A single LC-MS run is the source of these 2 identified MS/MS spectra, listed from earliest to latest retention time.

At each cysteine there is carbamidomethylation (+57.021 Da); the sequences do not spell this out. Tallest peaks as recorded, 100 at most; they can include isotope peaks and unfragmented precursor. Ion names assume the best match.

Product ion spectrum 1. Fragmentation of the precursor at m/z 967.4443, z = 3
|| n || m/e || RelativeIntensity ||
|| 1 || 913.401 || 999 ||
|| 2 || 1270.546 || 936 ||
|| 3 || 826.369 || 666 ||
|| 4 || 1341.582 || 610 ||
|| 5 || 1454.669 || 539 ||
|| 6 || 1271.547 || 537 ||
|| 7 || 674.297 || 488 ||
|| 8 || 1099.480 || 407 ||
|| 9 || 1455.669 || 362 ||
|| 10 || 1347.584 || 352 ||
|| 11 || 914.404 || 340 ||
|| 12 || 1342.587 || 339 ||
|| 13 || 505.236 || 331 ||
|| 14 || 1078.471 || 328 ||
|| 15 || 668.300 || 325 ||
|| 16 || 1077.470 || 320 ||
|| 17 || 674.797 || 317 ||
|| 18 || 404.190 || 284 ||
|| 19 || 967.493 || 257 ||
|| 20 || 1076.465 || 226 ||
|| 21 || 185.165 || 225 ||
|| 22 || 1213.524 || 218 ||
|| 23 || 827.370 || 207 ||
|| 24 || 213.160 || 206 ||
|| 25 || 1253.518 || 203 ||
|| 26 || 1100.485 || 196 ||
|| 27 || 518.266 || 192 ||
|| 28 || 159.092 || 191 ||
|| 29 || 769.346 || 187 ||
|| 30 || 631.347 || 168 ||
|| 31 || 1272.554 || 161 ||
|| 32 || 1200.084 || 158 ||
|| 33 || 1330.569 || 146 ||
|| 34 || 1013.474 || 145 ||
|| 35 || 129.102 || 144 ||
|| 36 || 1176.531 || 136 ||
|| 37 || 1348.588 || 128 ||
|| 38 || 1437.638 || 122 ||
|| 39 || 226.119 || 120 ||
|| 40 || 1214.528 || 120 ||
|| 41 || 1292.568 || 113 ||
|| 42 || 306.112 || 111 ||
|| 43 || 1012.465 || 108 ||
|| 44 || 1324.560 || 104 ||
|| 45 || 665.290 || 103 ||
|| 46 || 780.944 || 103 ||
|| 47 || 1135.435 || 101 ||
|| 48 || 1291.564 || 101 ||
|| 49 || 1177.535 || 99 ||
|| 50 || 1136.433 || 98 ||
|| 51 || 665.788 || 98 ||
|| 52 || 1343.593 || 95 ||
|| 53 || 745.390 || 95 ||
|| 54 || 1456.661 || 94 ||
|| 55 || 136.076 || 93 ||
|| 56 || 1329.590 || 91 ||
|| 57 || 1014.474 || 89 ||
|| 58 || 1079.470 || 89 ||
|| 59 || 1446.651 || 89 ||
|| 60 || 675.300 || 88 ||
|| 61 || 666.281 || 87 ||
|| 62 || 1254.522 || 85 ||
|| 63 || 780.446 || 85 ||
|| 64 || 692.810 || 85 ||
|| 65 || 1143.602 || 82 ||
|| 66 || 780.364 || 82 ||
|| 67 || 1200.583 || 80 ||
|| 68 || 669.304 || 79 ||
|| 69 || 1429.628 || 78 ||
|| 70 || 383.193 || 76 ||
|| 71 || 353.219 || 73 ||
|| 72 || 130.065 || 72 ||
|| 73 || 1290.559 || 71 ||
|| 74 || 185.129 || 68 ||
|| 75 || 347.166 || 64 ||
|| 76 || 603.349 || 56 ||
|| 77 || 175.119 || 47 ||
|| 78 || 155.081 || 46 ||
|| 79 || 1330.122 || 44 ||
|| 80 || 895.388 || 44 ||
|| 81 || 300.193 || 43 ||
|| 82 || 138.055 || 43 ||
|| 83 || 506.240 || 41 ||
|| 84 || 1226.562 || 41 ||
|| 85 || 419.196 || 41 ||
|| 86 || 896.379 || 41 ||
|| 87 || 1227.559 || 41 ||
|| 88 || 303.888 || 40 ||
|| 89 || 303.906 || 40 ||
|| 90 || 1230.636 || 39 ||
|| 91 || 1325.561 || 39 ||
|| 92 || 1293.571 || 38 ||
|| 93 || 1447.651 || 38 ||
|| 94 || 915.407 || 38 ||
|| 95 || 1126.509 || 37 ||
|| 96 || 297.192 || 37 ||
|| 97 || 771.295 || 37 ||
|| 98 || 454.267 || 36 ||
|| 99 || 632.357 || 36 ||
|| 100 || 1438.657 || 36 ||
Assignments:
347.166: y3
404.190: y4
505.236: y5
668.300: y6
769.346: y7
826.369: y8
913.401: y9
1099.480: y10
1213.524: y11
1270.546: y12
1341.582: y13
1454.669: y14
1078.471: y21(2+)
213.160: b2
300.193: b3
518.266: b5
631.347: b6
745.390: b7
1176.531: b11
1290.559: b12
1347.584: b13
1446.651: b14
895.388: y9-H2O
896.379: y9-NH3
1253.518: y12-NH3
1324.560: y13-NH3
1437.638: y14-NH3
1292.568: y25-NH3(2+)
353.219: b4-H2O
454.267: b5-CH4SO
1226.562: b12-CH4SO
1329.590: b13-H2O
1330.569: b13-NH3
1429.628: b14-NH3
185.165: a2
185.129: int LA
306.112: int SAM[Oxidation]
419.196: int LSAM[Oxidation]
136.076: Imm-Y
159.092: Imm-W
506.240: y5 isotope
669.304: y6 isotope
827.370: y8 isotope
914.404: y9 isotope
915.407: y9 2nd isotope
1100.485: y10 isotope
1177.535: b11 isotope
1214.528: y11 isotope
1227.559: b12-CH4SO isotope
1254.522: y12-NH3 isotope
1271.547: y12 isotope
1272.554: y12 2nd isotope
1291.564: b12 isotope
1325.561: y13-NH3 isotope
1342.587: y13 isotope
1343.593: y13 2nd isotope
1348.588: b13 isotope
1447.651: b14 isotope
1455.669: y14 isotope
1456.661: y14 2nd isotope
Peptide: VLSAM[Oxidation]INSNDDNGVLAGNWSGTYTGGRD
Reliability: near certain
Modifications: oxidation on M5
Precursor mass error: +2.3 ppm
Protein's organism: Homo sapiens
Stretches of unproven order: V1-L2, A4-M5, S8-D11, G26-D28

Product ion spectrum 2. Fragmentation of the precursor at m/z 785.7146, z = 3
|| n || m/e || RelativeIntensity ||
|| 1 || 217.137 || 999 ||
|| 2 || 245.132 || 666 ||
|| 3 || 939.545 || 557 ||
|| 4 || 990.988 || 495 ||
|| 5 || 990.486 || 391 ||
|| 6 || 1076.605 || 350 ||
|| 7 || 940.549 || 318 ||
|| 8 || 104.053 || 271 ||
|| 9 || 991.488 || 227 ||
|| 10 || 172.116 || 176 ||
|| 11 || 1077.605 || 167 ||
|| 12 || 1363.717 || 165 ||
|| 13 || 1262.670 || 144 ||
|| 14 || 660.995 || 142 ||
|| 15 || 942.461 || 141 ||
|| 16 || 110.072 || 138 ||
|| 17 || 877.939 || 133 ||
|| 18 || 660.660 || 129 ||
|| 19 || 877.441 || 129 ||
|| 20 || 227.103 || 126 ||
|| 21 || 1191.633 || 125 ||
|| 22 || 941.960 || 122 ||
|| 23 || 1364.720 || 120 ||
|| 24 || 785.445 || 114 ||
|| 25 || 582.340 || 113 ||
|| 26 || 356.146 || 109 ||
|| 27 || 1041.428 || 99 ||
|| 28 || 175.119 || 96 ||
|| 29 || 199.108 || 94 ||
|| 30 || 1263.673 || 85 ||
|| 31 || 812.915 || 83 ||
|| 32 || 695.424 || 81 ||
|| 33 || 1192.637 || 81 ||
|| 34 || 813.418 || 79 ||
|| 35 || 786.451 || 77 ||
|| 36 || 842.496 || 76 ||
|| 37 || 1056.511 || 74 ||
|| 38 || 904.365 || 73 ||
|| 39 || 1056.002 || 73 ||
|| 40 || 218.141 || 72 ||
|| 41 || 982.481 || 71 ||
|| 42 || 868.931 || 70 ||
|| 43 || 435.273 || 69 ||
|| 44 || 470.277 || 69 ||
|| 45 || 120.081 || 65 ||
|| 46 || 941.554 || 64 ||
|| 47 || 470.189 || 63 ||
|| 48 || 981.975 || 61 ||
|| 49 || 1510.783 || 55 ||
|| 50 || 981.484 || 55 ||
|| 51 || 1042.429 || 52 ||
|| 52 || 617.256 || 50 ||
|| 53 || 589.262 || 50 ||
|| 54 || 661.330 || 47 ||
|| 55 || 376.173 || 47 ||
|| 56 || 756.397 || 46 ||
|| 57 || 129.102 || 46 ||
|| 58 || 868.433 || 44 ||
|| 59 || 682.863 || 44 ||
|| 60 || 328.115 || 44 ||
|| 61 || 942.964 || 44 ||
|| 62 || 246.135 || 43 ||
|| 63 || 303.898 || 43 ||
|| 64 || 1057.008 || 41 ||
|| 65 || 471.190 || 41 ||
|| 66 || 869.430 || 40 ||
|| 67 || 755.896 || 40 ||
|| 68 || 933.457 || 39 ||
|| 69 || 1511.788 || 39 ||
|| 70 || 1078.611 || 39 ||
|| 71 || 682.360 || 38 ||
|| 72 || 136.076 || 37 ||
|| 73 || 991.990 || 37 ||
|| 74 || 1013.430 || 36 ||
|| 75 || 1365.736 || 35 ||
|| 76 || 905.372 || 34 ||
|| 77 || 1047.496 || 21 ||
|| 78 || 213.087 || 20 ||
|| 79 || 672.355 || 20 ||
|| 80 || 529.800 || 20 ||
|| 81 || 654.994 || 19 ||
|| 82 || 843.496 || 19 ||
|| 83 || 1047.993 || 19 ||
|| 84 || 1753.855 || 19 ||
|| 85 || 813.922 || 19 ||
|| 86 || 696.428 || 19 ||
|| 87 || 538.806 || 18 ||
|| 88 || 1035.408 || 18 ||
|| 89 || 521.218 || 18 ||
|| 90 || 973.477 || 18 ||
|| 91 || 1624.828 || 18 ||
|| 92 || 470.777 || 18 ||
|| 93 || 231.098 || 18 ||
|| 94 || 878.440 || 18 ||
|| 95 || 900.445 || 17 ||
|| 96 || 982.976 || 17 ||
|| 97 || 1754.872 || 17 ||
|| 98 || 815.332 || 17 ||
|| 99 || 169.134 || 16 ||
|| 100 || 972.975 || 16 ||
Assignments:
175.119: y1
435.273: y3
582.340: y4
695.424: y5
842.496: y6
939.545: y7
470.277: y7(2+)
1076.605: y8
538.806: y8(2+)
1191.633: y9
1262.670: y10
1363.717: y11
682.360: y11(2+)
1510.783: y12
755.896: y12(2+)
1624.828: y13
812.915: y13(2+)
1753.855: y14
877.441: y14(2+)
941.960: y15(2+)
990.486: y16(2+)
660.660: y16(3+)
1056.002: y17(2+)
245.132: b2
376.173: b3
868.433: y14-H2O(2+)
868.931: y14-NH3(2+)
981.484: y16-H2O(2+)
1047.496: y17-NH3(2+)
217.137: a2
199.108: int PE-CO
227.103: int PE
356.146: int PEE
470.189: int PEEN
617.256: int PEENF
104.053: Imm-M
110.072: Imm-H
120.081: Imm-F
218.141: a2 isotope
246.135: b2 isotope
470.777: y7(2+) isotope
471.190: int PEEN isotope
660.995: y16(3+) isotope
661.330: y16(3+) 2nd isotope
682.863: y11(2+) isotope
696.428: y5 isotope
756.397: y12(2+) isotope
813.418: y13(2+) isotope
813.922: y13(2+) 2nd isotope
843.496: y6 isotope
869.430: y14-NH3(2+) isotope
877.939: y14(2+) isotope
878.440: y14(2+) 2nd isotope
940.549: y7 isotope
941.554: y7 2nd isotope
942.461: y15(2+) isotope
942.964: y15(2+) 2nd isotope
990.988: y16(2+) isotope
991.488: y16(2+) 2nd isotope
991.990: y16(2+) 3rd isotope
1047.993: y17-NH3(2+) isotope
1056.511: y17(2+) isotope
1057.008: y17(2+) 2nd isotope
1077.605: y8 isotope
1078.611: y8 2nd isotope
1192.637: y9 isotope
1263.673: y10 isotope
1364.720: y11 isotope
1511.788: y12 isotope
1754.872: y14 isotope
Peptide: MLMPEENFTADHPFLFFIR
Reliability: near certain
Modifications: none
Precursor mass error: -0.3 ppm
Protein's organism: Homo sapiens
Stretches of unproven order: M1-L2, F17-I18

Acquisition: Sample origin: Homo sapiens. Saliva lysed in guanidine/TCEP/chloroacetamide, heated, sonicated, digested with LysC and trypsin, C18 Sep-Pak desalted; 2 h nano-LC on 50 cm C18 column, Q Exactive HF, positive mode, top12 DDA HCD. Sample conditions: material: stimulated saliva; extract: LysC and trypsin digest; method: nano-LC C18 reversed phase, Q Exactive HF, top12 DDA HCD. Peptide fragmentation: HCD.